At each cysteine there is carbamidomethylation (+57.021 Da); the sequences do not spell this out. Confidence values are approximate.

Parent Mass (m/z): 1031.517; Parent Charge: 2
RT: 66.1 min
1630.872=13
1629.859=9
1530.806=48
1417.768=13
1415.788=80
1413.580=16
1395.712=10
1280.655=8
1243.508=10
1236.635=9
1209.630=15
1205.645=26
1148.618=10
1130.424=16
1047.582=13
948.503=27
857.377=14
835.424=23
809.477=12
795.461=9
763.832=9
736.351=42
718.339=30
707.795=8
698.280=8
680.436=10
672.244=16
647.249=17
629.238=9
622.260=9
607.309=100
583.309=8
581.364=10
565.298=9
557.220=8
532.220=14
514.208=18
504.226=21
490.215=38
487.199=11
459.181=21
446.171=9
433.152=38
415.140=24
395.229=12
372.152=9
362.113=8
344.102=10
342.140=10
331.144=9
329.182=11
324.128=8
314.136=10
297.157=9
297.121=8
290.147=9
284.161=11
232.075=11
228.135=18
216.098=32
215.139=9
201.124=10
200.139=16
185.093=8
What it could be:
1. GGSCAVDPLGTVLVEPDFTK (confidence 99%)
Mods: only the fixed ones
Monoisotopic mass: 2061.0089 Da
Share of listed intensity explained: 60%
Bond coverage: 12 of 19
Fragment assignments:
mz,ion
201.124,int. TV
232.075,int. CA
331.144,int. CAV
344.102,b4-H2O+
362.113,b4+
395.229,y3+
415.140,b5-H2O+
433.152,b5+
446.171,int. CAVD
504.226,a6+
514.208,b6-H2O+
532.220,b6+
581.364,int. PLGTVL
607.309,y5+
629.238,b7-H2O+
647.249,b7+
718.339,y6-H2O+
736.351,y6+
835.424,y7+
857.377,b9+
948.503,y8+
1047.582,y9+
1148.618,y10+
1205.645,y11+
1415.788,y13+
1530.806,y14+
1629.859,y15+
1630.872,y15+ M+1

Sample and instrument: The proteins underwent trypsin digestion. Fragmentation = HCD.